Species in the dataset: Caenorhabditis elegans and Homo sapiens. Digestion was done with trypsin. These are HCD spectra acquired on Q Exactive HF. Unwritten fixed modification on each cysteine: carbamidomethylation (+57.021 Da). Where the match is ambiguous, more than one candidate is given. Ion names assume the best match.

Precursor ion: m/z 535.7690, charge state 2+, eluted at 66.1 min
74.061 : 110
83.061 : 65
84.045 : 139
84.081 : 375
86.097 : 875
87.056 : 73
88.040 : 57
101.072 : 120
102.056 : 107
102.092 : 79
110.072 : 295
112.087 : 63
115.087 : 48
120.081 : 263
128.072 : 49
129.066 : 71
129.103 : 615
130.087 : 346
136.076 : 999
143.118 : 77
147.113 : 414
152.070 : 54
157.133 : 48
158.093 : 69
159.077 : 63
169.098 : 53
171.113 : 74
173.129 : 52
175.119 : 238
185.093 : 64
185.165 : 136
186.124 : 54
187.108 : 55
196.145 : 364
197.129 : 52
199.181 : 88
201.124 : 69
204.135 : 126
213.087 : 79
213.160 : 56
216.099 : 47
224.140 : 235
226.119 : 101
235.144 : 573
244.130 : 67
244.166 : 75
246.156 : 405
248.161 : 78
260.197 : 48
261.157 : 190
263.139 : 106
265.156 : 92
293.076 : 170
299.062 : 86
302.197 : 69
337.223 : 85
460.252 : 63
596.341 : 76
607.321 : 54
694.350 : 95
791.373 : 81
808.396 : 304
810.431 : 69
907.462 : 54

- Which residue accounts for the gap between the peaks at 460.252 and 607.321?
  A residue mass of 147.068, that of phenylalanine (F), matches the observed gap of 147.069.

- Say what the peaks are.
  y1: 175.12
y2: 246.16
y4: 460.25
y5: 607.32
y6: 694.35
y7: 808.40
y8: 907.46
b2: 263.14
y1-NH3: 158.09
y7-NH3: 791.37
a2: 235.14
Imm-N: 87.06
Imm-D: 88.04
Imm-R-NH3: 112.09
Imm-F: 120.08
Imm-Y: 136.08

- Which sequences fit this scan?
  YVNSFVDAR
How sure: firm

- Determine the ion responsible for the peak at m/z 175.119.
  m/z 175.119 corresponds to y1, i.e. the last residue (R), charge 1+.

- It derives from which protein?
  Putative acid phosphatase 1 (acp-1, Q23534, Caenorhabditis elegans), residues 73 to 81.